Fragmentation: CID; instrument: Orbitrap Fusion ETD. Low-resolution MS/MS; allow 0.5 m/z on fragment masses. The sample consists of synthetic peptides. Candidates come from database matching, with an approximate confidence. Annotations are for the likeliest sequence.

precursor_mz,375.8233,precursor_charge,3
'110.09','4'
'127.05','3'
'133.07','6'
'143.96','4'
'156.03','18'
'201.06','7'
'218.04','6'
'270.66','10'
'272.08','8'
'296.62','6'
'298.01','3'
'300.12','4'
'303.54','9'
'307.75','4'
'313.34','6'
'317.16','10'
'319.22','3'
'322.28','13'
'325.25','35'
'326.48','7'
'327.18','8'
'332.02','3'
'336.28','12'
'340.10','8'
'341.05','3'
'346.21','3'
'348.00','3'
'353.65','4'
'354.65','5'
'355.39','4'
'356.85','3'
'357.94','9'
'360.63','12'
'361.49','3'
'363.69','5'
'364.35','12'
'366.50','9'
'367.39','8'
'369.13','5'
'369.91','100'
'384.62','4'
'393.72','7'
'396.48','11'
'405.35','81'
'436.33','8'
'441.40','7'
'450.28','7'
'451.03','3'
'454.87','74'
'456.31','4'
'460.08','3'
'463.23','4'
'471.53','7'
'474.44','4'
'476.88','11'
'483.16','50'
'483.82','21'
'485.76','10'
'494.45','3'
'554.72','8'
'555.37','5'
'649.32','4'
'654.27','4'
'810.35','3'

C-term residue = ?
Histidine (H)

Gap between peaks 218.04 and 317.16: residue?
They sit 99.12 apart, and that matches valine (V) (residue mass 99.07).

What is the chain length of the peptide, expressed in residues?
10 residues long.

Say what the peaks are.
156.03: y1 +H
340.10: y3 +LA
296.62: y5^2 +HD
649.32: y6 +G
325.25: y6^2
405.35: y7^2 +C(+57.02)
270.66: y7^3
454.87: y8^2 +V
303.54: y8^3
483.16: y9^2 +G
218.04: b2 +C(+57.02)G
317.16: b3 +V
336.28: b6^2 +C(+57.02)GH
393.72: b7^2 +D
450.28: b8^2 +L
485.76: b9^2 +A
327.18: b6-H2O^2
476.88: b4 or b9-H2O^2
369.91: p-H2O^3
110.09: imm(H)

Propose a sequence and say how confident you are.
  C(+57.02)GVC(+57.02)GHDLAH [secure]

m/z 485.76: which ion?
m/z 485.76 = b9^2; the first 9 residues (CGVCGHDLA), charge 2+.

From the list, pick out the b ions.
b2, b3, b6, b7, b8 and b9.